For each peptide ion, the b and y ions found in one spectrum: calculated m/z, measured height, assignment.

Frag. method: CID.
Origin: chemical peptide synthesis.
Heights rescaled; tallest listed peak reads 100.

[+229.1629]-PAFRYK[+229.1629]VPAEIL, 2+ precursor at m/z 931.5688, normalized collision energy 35
542.3184 [3.0] [y5]
545.3285 [1.0] [b3]
611.3790 [14.0] [b6++]
659.4082 [2.0] [y9++]
660.9133 [23.0] [b7++]
701.4296 [3.0] [b4]
709.4396 [3.0] [b8++]
744.9582 [16.0] [b9++]
809.4795 [100.0] [b10++]
864.4929 [2.0] [b5]
866.0215 [32.0] [b11++]
998.6448 [1.0] [y7]
1161.7081 [2.0] [y8]
1221.7509 [1.0] [b6]
1317.8092 [2.0] [y9]
1320.8192 [10.0] [b7]

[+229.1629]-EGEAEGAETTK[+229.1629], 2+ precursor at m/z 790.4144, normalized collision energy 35
359.2128 [37.0] [b1]
376.2757 [32.0] [y1]
389.7290 [1.0] [y5++]
416.2343 [8.0] [b2]
477.3234 [25.0] [y2]
518.2796 [4.0] [y8++]
545.2769 [80.0] [b3]
578.3711 [65.0] [y3]
582.8009 [2.0] [y9++]
616.3140 [43.0] [b4]
707.4137 [32.0] [y4]
745.3566 [93.0] [b5]
778.4508 [12.0] [y5]
802.3781 [16.0] [b6]
835.4723 [100.0] [y6]
873.4152 [28.0] [b7]
964.5148 [32.0] [y7]
1002.4578 [53.0] [b8]
1035.5520 [70.0] [y8]
1103.5054 [18.0] [b9]
1164.5946 [4.0] [y9]
1204.5531 [12.0] [b10]
1221.6160 [55.0] [y10]

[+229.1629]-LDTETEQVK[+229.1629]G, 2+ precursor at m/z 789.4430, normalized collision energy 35
343.2543 [29.2] [b1]
433.2972 [58.3] [y2]
445.7609 [1.4] [y6++]
458.2812 [100.0] [b2]
532.3656 [30.6] [y3]
559.3289 [18.1] [b3]
560.8060 [12.5] [y8++]
618.3195 [6.9] [y9++]
660.4242 [44.4] [y4]
688.3715 [50.0] [b4]
751.9269 [12.5] [b9++]
890.5145 [33.3] [y6]
918.4617 [25.0] [b6]
1019.5571 [15.3] [y7]
1046.5204 [23.6] [b7]
1120.6047 [43.1] [y8]
1145.5887 [15.3] [b8]
1235.6317 [16.7] [y9]

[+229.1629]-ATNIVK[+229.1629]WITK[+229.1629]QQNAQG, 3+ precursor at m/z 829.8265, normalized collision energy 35
301.2073 [24.6] [b1]
389.1779 [1.8] [y4]
402.2550 [7.0] [b2]
501.7801 [17.5] [y7++]
516.2979 [21.1] [b3]
517.2365 [7.0] [y5]
543.3578 [77.2] [b6++]
552.3040 [3.5] [y8++]
608.8460 [5.3] [y9++]
629.3820 [38.6] [b4]
636.3975 [68.4] [b7++]
645.2951 [8.8] [y6]
692.9395 [100.0] [b8++]
701.8857 [15.8] [y10++]
728.4504 [45.6] [b5]
743.4633 [89.4] [b9++]
880.5146 [26.3] [y11++]
922.0923 [47.4] [b10++]
930.0488 [17.5] [y12++]
986.1216 [26.3] [b11++]
986.5908 [35.1] [y13++]
1002.5530 [26.3] [y7]
1043.6123 [15.8] [y14++]
1050.1509 [31.6] [b12++]
1085.7083 [26.3] [b6]
1094.1361 [15.8] [y15++]
1103.6007 [61.4] [y8]
1107.1724 [15.8] [b13++]
1142.6909 [24.6] [b14++]
1216.6847 [21.1] [y9]
1271.7876 [5.3] [b7]
1384.8717 [8.8] [b8]
1402.7640 [17.5] [y10]
1485.9193 [5.3] [b9]